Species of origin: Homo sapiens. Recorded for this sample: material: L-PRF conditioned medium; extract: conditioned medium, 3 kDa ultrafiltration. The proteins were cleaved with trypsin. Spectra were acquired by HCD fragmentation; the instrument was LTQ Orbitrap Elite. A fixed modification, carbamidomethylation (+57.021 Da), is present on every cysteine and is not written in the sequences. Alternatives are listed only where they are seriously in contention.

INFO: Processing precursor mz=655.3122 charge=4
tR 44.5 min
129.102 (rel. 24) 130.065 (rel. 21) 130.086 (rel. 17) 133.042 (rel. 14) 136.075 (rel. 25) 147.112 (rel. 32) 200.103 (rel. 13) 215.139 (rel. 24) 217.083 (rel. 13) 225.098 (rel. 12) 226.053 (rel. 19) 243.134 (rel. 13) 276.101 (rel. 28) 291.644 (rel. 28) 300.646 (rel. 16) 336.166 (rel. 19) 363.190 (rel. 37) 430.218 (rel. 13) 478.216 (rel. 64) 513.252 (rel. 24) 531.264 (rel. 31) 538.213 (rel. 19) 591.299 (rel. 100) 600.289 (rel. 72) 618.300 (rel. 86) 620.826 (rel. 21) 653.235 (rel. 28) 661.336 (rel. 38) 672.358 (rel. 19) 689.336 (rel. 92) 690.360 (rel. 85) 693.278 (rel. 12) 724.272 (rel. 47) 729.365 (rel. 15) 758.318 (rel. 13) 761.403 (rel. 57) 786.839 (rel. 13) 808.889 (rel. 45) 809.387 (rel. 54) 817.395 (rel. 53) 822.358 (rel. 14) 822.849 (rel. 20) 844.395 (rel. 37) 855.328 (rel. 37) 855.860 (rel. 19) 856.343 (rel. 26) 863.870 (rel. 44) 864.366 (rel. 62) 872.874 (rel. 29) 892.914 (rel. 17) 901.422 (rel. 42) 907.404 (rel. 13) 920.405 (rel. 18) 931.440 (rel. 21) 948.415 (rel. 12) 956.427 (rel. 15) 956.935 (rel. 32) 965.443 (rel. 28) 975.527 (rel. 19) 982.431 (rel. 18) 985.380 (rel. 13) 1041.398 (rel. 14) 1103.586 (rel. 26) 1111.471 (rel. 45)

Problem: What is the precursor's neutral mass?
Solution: 2617.220 Da, found by subtracting 1.00728 from the m/z and multiplying the difference by 4.

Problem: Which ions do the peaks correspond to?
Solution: y1 +K = 147.112 | y3 +SE = 363.190 | y4 +D = 478.216 | y5 +I = 591.299 | y6 +V = 690.360 | y7 +A = 761.403 | y9 +TL = 975.527 | y11 +GA = 1103.586 | y12++ +H = 620.826 | y15++ +CSE = 808.889 | y16++ +A = 844.395 | y17++ +N = 901.422 | y18++ +Q = 965.443 | b3 +RSW = 430.218 | b4 +T = 531.264 | b5 +S = 618.300 | b6 +A = 689.336 | b7 +Q = 817.395 | b8 +N = 931.440 | b13++ = 758.318 | b14++ +G = 786.839 | b15++ +A = 822.358 | b16++ +T = 872.874 | y1-H2O = 129.102 | y1-NH3 = 130.086 | y6-H2O = 672.358 | y17-NH3++ = 892.914 | y18-NH3++ = 956.935 | b4-H2O = 513.252 | b5-H2O = 600.289 | b5-H2O++ = 300.646 | b6-H2O++ = 336.166 | b16-H2O++ = 863.870 | b16-NH3++ = 864.366 | b17-H2O++ = 920.405 | b18-NH3++ = 956.427 | internal-AQ = 200.103 | internal-TL = 215.139 | internal-SE = 217.083 | immonium C(cam) = 133.042 | y15++ M+1 = 809.387

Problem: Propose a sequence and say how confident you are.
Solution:
1) RSWTSAQNACSEHGATLAVIDSEK (prob. 0.99)

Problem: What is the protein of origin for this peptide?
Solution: Early activation antigen CD69 (CD69, Q07108), residues 104 to 127.

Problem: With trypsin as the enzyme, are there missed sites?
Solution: 1 missed: after R1.